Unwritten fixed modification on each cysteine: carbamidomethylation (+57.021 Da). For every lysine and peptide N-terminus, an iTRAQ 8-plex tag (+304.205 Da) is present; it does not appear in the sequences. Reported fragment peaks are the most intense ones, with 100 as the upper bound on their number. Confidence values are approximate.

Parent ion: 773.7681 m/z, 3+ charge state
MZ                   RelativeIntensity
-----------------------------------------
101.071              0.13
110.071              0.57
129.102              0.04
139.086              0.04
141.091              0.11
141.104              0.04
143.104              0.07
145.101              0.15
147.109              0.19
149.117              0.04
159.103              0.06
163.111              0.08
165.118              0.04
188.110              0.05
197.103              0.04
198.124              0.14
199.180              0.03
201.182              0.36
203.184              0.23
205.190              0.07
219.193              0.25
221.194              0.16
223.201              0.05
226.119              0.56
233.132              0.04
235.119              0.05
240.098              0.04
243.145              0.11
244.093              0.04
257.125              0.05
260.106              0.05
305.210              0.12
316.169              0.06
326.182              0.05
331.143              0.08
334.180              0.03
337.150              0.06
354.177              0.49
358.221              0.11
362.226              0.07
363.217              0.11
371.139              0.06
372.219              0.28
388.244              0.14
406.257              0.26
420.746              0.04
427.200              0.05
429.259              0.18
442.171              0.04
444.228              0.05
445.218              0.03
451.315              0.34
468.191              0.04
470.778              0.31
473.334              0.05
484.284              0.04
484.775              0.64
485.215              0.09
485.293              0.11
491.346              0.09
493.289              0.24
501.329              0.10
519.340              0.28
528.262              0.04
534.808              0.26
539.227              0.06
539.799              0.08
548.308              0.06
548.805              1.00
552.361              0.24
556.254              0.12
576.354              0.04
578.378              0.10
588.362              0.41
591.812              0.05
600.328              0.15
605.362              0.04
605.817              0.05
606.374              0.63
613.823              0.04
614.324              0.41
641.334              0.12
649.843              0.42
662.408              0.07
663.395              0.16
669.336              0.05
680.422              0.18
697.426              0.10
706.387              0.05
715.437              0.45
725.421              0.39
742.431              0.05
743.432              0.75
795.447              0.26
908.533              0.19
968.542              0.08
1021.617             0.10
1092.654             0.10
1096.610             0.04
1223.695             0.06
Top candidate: TLSHPQQMALLDQTK
Conf.: secure
Modified residues: only the fixed ones
Chemical formula: C87[13C]14H171N27[15N]2O30S
Mass error: -2.3 ppm
Intensity explained: 70%
Cleavages seen: 14 of 14
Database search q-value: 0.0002
Order not shown by the fragments: none
Peaks accounted for: 101.071 [immonium Q]; 110.071 [immonium H]; 198.124 [internal-PQ-CO]; 226.119 [internal-PQ]; 235.119 [internal-HP]; 244.093 [internal-DQ]; 257.125 [internal-QQ]; 260.106 [internal-QM]; 305.210 [cleaved tag]; 316.169 [internal-MAL]; 331.143 [internal-QMA]; 354.177 [internal-PQQ]; 363.217 [b4-H2O++]; 372.219 [b4++]; 406.257 [b1+]; 420.746 [b5++]; 444.228 [internal-QMAL]; 451.315 [y1+]; 484.775 [b6++]; 485.215 [internal-PQQM]; 491.346 [a2+]; 501.329 [b2-H2O+]; 519.340 [b2+]; 539.799 [b7-H2O++]; 548.805 [b7++]; 552.361 [y2+]; 556.254 [internal-PQQMA]; 578.378 [a3+]; 588.362 [b3-H2O+]; 605.817 [b8-NH3++]; 606.374 [b3+]; 614.324 [b8++]; 641.334 [b9-NH3++]; 649.843 [b9++]; 662.408 [y3-H2O+]; 663.395 [y3-NH3+]; 669.336 [internal-PQQMAL]; 680.422 [y3+]; 706.387 [b10++]; 715.437 [a4+]; 725.421 [b4-H2O+]; 743.432 [b4+]; 795.447 [y4+]; 908.533 [y5+]; 968.542 [b6+]; 1021.617 [y6+]; 1092.654 [y7+]; 1096.610 [b7+]; 1223.695 [y8+]

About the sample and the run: Species sampled: Capra hircus. Experimental condition: strain: Anhui white goat; material: ovary; itraq mix: prepubertal and pubertal ovaries. For digestion, trypsin was used. Acquisition instrument: Q Exactive HF.